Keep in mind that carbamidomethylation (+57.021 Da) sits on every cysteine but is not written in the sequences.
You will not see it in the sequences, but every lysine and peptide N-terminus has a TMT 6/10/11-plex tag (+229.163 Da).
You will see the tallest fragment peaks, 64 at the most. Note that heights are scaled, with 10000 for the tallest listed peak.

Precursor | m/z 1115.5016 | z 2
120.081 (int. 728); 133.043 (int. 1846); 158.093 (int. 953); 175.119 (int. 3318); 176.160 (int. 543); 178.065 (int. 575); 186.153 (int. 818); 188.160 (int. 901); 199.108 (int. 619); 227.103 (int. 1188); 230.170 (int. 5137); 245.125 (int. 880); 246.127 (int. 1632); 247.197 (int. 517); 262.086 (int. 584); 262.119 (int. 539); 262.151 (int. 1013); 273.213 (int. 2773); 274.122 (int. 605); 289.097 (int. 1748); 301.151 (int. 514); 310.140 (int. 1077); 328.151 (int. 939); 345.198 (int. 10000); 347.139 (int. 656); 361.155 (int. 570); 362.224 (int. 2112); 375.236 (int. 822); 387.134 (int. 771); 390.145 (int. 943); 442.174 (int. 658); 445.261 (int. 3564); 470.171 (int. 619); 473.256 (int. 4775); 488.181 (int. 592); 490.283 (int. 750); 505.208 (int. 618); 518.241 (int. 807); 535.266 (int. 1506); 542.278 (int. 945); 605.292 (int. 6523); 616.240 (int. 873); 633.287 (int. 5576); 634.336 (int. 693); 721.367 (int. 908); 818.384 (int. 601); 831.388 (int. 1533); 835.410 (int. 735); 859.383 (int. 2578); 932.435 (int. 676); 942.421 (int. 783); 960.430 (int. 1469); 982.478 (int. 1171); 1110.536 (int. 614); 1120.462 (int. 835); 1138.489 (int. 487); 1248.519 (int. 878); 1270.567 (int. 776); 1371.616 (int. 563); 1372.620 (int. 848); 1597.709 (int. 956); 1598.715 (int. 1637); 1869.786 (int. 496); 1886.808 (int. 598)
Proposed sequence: DQCPETCQFNSVCLSR [99%]
Theoretical neutral mass: 2228.9816 Da | Precursor mass error: +3.2 ppm | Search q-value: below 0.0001 | Protein: Agrin (Agrn, A2ASQ1) | Residues: 288-303 | Measured neutral mass: 2228.989 Da | Residues the ladder does not order: P4-E5
Assignments: imm F 120.081 | imm C(cam) 133.043 | y1-NH3 158.093 | y1 175.119 | PE-CO internal 199.108 | PE internal 227.103 | cleaved tag 230.170 | y2-NH3 245.125 | CL-CO internal 246.127 | TC internal 262.086 | FN internal 262.119 | y2 262.151 | CL internal 274.122 | QC internal 289.097 | NSV internal 301.151 | PET-H2O internal 310.140 | PET internal 328.151 | b1 345.198 | SVC internal 347.139 | CLS internal 361.155 | y3 375.236 | CPE internal 387.134 | TCQ internal 390.145 | a2 445.261 | b2 473.256 | CPET internal 488.181 | y4-NH3 518.241 | y4 535.266 | a3 605.292 | PETCQ internal 616.240 | b3 633.287 | y5 634.336 | y6 721.367 | y7-NH3 818.384 | a5 831.388 | y7 835.410 | b5 859.383 | a6 932.435 | b6-H2O 942.421 | b6 960.430 | y8 982.478 | y9 1110.536 | b7 1120.462 | b8 1248.519 | y10 1270.567 | y11 1371.616 | y11 13C 1372.620 | y13 1597.709 | y13 13C 1598.715

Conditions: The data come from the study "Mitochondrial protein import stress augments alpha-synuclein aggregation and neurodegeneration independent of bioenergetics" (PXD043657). The sample was prepared from Mus musculus. Sample details: material: spinal cord, Triton X-100 insoluble fraction; extract: 0.5% Triton X-100 insoluble fraction. Peptides were generated by digestion with trypsin. Run on Orbitrap Fusion Lumos.